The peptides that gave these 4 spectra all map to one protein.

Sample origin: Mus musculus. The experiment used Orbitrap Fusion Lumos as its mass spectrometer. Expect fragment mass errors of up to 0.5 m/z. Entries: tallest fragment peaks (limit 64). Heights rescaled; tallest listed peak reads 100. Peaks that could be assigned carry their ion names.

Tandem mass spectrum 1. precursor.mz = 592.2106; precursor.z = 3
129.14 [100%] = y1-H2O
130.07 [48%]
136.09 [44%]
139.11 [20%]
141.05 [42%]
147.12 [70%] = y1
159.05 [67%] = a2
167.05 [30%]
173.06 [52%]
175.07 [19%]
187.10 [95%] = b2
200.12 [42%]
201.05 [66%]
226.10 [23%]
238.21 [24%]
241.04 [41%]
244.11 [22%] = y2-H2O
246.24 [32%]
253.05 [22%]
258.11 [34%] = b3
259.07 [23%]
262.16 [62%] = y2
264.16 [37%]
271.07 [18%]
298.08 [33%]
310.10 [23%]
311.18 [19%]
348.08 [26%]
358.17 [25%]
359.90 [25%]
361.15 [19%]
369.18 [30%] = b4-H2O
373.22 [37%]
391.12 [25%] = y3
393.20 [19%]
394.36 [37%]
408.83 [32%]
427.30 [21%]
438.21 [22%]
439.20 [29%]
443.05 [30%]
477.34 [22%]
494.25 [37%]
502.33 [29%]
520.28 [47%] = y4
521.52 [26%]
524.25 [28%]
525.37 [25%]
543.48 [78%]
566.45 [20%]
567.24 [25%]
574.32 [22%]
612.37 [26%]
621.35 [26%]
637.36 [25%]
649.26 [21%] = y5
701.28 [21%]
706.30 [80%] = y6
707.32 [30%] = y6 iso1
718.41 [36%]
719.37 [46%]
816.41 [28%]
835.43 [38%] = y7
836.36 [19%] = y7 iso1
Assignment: GEAEQS(+79.97)EEEGEEEDK
Est. probability: 0.99
Alternative assignments: n/a

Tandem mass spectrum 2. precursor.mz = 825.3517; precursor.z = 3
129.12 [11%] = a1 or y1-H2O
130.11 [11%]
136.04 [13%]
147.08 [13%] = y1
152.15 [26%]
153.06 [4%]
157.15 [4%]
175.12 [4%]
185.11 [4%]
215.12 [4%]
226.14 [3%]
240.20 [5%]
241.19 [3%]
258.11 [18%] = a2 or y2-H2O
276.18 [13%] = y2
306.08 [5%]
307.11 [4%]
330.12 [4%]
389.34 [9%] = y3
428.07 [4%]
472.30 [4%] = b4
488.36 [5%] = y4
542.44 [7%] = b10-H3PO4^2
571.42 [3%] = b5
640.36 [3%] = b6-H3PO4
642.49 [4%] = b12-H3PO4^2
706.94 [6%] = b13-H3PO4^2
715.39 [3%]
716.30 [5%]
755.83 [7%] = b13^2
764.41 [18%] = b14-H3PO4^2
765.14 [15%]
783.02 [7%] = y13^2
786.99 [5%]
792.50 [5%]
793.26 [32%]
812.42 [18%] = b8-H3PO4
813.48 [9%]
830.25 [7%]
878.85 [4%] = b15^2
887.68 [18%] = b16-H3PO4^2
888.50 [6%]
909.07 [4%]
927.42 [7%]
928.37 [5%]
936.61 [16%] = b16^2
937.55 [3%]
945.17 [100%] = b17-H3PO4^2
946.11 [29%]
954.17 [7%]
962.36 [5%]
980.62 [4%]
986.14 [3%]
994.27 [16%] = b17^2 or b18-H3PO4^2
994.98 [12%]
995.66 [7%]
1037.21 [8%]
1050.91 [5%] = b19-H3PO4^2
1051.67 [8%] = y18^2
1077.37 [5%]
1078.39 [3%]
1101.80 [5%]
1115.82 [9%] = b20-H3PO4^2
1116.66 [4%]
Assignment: RESVVS(+79.97)GDDRAEEDMDDVLEK
Est. probability: 0.98
Alternative assignments: n/a

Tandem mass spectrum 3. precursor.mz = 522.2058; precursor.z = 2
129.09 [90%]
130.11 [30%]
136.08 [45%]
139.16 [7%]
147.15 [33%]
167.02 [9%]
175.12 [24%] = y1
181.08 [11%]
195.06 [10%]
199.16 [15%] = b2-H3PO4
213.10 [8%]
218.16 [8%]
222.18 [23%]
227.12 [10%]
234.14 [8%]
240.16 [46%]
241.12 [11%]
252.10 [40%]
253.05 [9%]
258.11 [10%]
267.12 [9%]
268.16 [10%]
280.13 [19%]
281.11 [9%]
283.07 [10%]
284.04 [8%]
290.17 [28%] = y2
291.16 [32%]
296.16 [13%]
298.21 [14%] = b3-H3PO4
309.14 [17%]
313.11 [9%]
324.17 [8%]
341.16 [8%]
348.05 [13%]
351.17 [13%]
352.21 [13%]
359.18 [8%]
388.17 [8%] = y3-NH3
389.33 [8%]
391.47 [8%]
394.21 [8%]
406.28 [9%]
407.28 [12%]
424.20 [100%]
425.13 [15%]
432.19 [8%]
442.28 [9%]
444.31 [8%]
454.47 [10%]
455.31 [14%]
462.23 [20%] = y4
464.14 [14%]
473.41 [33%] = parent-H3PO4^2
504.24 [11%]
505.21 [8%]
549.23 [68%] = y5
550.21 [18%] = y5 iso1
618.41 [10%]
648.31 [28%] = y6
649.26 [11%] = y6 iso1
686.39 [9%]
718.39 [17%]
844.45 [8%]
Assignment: ES(+79.97)VVSGDDR
Est. probability: 0.99
Alternative assignments: n/a

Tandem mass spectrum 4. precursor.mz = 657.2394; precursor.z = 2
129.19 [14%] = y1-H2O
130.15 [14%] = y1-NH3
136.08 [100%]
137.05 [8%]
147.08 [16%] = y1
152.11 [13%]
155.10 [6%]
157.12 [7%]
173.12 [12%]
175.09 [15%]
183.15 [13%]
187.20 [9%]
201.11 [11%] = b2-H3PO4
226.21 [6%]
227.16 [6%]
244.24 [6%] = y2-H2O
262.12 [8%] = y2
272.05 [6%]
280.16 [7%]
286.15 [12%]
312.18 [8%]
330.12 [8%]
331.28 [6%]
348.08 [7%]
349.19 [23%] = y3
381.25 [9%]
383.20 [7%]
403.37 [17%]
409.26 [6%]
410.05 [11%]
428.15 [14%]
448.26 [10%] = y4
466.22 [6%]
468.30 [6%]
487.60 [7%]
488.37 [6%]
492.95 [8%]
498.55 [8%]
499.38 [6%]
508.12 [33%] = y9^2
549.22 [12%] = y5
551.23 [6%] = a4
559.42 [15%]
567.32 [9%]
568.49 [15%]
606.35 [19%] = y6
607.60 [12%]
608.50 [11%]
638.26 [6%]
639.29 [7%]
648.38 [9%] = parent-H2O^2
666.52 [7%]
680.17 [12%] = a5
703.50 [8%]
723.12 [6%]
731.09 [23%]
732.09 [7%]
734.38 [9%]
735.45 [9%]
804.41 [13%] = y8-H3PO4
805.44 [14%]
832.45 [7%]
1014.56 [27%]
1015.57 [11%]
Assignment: MS(+79.97)IS(+79.97)EGTVSDK
Est. probability: 0.99
Alternative assignments: n/a

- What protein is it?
  Microtubule-associated protein 1B (Map1b, P14873).